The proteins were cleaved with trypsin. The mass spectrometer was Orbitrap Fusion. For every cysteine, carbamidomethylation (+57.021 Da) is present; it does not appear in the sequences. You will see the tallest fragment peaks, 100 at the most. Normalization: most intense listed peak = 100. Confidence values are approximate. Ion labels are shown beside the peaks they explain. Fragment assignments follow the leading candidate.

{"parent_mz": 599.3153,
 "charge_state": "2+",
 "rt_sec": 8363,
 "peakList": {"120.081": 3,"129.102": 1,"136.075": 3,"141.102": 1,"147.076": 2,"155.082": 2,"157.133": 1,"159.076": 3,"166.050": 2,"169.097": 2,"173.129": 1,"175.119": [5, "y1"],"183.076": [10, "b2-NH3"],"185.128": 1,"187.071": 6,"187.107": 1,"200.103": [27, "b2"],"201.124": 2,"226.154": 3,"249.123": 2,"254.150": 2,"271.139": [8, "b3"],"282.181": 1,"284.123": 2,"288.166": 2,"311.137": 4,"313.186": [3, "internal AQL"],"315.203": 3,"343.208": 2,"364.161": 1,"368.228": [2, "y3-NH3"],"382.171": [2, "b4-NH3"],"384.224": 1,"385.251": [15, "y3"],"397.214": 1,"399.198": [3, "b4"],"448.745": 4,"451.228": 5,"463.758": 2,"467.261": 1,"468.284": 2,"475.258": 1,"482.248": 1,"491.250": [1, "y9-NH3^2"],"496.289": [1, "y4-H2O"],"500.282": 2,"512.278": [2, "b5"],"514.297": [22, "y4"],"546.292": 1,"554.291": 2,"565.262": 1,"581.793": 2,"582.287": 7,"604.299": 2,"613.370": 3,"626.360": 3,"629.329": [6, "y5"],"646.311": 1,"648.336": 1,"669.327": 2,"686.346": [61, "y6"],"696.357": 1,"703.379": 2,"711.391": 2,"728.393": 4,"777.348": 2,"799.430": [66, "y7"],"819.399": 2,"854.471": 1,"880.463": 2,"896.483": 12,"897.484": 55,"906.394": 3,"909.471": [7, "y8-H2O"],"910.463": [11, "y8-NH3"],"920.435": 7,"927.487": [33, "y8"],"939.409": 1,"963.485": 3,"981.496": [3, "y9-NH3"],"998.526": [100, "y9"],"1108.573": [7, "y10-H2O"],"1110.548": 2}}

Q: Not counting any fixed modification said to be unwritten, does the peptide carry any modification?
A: No reportable modification.

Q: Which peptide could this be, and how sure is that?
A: AQAQLGDEPIR
Confidence in the match: firm

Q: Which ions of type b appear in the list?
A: b2, b3, b4 and b5.

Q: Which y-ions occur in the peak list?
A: y1, y3, y4, y5, y6, y7, y8 and y9.

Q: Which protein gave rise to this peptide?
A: Protein translocase subunit SecA (secA, A0A2I1I0X8), residues 760 to 770.

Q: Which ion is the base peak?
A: The ion at m/z 998.526 is y9, corresponding to the last 9 residues (AQLGDEPIR), charge 1+.